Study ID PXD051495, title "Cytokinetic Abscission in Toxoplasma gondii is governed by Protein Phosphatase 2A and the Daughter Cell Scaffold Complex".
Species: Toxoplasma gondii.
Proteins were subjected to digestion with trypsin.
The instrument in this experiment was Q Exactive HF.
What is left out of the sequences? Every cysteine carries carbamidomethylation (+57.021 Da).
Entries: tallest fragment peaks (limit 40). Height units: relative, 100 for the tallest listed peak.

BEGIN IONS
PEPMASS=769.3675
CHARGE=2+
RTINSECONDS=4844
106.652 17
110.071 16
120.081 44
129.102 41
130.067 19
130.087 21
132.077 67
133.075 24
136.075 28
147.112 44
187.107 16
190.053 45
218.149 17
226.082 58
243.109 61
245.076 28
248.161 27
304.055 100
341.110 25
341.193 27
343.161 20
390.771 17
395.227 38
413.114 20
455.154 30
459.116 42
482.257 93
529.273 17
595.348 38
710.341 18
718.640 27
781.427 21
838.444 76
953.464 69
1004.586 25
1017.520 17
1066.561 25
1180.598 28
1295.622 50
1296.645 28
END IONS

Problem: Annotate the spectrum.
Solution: {"Imm-F": 120.081, "y1-H2O": 129.102, "y1-NH3": 130.087, "y1": 147.112, "b2-NH3": 226.082, "b2": 243.109, "y2": 248.161, "b3-NH3": 341.110, "int. DNL": 343.161, "y3": 395.227, "b4-NH3": 455.154, "y4": 482.257, "y5": 595.348, "y6": 781.427, "y7": 838.444, "y8": 953.464, "y9": 1066.561, "y10": 1180.598, "y11": 1295.622}

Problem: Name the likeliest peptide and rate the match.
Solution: NQDNLDGWLSFTK (0.99)

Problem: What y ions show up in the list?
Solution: y1, y2, y3, y4, y5, y6, y7, y8, y9, y10 and y11.

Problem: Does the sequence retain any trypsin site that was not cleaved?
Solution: There are none.

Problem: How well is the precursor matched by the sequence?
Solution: Expected m/z 769.3677; deviation -0.3 ppm.

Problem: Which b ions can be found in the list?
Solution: b2.